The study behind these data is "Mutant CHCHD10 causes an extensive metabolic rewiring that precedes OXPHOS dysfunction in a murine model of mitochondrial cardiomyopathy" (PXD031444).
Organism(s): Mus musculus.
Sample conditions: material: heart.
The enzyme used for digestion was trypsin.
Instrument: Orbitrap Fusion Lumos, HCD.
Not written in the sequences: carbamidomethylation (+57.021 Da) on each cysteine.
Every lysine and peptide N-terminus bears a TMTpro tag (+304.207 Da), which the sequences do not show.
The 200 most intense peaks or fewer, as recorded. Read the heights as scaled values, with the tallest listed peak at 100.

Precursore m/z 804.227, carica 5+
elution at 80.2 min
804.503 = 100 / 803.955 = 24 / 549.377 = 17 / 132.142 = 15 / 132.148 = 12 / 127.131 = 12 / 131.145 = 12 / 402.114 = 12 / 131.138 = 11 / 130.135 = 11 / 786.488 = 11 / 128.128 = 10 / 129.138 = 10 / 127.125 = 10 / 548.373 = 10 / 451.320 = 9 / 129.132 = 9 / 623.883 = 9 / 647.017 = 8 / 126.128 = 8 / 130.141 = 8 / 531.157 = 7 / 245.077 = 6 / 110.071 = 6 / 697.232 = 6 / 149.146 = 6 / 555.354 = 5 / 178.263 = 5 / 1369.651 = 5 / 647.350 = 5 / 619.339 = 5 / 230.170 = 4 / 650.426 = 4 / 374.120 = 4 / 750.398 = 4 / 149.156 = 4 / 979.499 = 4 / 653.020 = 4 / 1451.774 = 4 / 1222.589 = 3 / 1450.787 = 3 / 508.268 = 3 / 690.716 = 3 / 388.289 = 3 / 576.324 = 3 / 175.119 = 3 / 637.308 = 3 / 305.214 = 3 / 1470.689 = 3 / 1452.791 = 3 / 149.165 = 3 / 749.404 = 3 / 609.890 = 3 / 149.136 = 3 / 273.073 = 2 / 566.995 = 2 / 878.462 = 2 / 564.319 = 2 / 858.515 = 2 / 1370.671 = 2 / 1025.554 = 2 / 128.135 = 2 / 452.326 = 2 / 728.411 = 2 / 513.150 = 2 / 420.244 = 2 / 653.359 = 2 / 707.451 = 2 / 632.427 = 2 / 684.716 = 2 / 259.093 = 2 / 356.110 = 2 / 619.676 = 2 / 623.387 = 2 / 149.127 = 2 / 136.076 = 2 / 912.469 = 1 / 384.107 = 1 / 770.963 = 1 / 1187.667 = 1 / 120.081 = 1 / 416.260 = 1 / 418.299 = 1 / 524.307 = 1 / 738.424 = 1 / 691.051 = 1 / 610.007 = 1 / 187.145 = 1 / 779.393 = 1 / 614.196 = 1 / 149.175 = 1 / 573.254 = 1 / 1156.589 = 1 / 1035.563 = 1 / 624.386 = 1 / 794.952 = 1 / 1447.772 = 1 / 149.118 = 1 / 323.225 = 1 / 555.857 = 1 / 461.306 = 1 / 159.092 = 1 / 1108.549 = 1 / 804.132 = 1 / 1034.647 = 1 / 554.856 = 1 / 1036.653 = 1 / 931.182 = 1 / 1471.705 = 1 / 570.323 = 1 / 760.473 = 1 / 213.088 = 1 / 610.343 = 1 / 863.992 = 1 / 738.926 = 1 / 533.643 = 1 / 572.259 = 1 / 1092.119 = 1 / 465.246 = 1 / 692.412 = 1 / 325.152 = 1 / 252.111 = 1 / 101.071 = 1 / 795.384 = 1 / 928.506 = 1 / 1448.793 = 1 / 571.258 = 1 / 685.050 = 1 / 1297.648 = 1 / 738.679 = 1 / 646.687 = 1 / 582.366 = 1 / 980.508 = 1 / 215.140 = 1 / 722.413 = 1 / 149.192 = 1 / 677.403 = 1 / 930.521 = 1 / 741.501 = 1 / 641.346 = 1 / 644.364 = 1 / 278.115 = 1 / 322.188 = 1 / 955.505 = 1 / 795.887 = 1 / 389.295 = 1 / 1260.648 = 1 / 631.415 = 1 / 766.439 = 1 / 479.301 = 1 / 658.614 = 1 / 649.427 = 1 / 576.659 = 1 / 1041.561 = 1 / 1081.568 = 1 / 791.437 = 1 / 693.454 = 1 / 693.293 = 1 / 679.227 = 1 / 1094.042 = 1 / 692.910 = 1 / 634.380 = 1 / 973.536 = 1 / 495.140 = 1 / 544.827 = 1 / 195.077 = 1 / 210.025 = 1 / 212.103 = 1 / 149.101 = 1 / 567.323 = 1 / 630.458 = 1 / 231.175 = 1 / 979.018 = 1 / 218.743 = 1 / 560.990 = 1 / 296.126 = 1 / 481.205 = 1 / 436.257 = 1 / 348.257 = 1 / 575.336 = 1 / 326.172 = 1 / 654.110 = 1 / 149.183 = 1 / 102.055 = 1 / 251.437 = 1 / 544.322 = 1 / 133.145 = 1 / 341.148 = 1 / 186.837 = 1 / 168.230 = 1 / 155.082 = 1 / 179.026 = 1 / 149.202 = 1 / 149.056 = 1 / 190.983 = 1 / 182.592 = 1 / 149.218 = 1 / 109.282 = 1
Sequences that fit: {"CVIKHPN(-nh3)GTQETILLNHTFNETQIEWFR": "toss-up", "CVIKHPNGTQ(-nh3)ETILLNHTFNETQIEWFR": "long shot"}
The doubt is over which residue is modified.
Interpreted peaks, taking the likeliest candidate:
immonium Q 101.07
immonium E 102.06
immonium H 110.07
immonium F 120.08
reporter 126.13
reporter 127.13
reporter 127.13
reporter 128.13
reporter 128.14
reporter 129.13
reporter 129.14
reporter 130.14
reporter 130.14
reporter 131.14
reporter 131.15
reporter 132.14
reporter 132.15
reporter 133.15
immonium W 159.09
y1 175.12
whole tag 305.21
y2 322.19
b5 3+ 416.26
b1 465.25
int. PN(-nh3)GTQ 481.21
y3 508.27
b9 3+ 533.64
b4 2+ 555.35
b4 2+ 13C 555.86
b2 564.32
b10 3+ 576.32
b10 3+ 13C 576.66
b11 3+ 619.34
b11 3+ 13C 619.68
b5 2+ 623.88
b5 2+ 13C 624.39
y4 637.31
b12 3+ 653.02
b12 3+ 13C 653.36
b3 677.40
b13 3+ 690.72
b13 3+ 13C 691.05
b14 3+ 728.41
y5 750.40
b9-NH3 2+ 791.44
y12-H2O 2+ 795.38
y12-H2O 2+ 13C 795.89
b10 2+ 863.99
y6 878.46
b11 2+ 928.51
b12 2+ 979.02
y7 979.50
y7 13C 980.51
b13 2+ 1035.56
y17 2+ 1081.57
b14 2+ 1092.12
y8 1108.55
y9 1222.59
y20 2+ 1260.65
y10 1369.65
y11 1470.69
y11 13C 1471.71